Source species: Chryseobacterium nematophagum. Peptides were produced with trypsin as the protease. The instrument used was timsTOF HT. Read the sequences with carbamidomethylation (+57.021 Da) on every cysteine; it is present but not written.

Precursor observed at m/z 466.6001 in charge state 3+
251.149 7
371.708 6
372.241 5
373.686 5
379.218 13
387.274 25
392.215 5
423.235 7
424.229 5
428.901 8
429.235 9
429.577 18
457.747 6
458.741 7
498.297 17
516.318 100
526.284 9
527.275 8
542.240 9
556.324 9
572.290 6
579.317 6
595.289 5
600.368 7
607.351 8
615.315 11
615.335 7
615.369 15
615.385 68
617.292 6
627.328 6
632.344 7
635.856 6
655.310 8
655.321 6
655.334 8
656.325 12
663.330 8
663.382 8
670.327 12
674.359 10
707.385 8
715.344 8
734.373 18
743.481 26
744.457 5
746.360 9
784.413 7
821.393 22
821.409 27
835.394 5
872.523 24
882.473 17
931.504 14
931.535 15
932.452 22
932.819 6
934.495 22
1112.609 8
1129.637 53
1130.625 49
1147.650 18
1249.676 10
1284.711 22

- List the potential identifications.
  * LHQFEKVEIVR (99%)

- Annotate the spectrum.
  - b2, 251.149
- y6^2, 372.241
- y3, 387.274
- b6^2, 392.215
- y4-18, 498.297
- y4, 516.318
- b4, 526.284
- int(HQFE), 542.240
- y5, 615.385
- a5, 627.328
- b5, 655.321
- y6, 743.481
- y7, 872.523
- b7, 882.473
- y9-18, 1129.637
- y9-17, 1130.625
- y9, 1147.650
- y10, 1284.711

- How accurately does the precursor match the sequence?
  Error in ppm: -3.0 (calculated m/z 466.6015).

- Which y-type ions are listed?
  y3, y4, y5, y6, y7, y9 and y10.